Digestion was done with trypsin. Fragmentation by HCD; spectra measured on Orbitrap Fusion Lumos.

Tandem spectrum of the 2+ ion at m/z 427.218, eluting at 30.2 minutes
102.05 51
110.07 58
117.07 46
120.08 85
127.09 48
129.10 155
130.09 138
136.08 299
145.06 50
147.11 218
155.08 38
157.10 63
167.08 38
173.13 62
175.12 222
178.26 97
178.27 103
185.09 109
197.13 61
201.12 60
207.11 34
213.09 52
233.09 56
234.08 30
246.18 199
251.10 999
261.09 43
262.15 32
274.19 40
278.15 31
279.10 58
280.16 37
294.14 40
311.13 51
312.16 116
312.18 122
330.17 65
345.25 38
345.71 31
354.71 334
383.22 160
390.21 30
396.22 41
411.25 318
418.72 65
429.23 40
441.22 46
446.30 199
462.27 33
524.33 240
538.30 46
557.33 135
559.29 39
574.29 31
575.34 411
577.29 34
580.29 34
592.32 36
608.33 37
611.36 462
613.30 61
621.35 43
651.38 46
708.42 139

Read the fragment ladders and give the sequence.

From precursor m/z 427.218 and charge 2+, the neutral mass comes to 852.421 Da.

Here is the y series, read from the C-terminus and starting from water plus a proton (19.018):
y1 147.11: +128.09 = K
y2 246.18: +99.07 = V
y3 345.25: +99.07 = V
y4 446.30: +101.05 = T
y5 575.34: +129.04 = E
Intact peptide (MH+) less the final y ion: 278.09 = possibly D + Y, or M + M(+15.99)

These steps get as far as <gap 278.09>ETVVK, leaving the gaps open.

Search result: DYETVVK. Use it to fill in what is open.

DY accounts for the 278.09 gap (calc. 278.090).
Peptide mass: 852.423 Da (calculated).

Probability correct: 99%
Assignments:
| m/z | ion |
|---|---|
| 102.05 | imm. E |
| 129.10 | y1-H2O |
| 130.09 | y1-NH3 |
| 136.08 | imm. Y |
| 147.11 | y1 |
| 246.18 | y2 |
| 251.10 | a2 |
| 261.09 | b2-H2O |
| 279.10 | b2 |
| 312.16 | internal-ETV-H2O |
| 330.17 | internal-ETV |
| 345.25 | y3 |
| 429.23 | internal-ETVV |
| 446.30 | y4 |
| 557.33 | y5-H2O |
| 575.34 | y5 |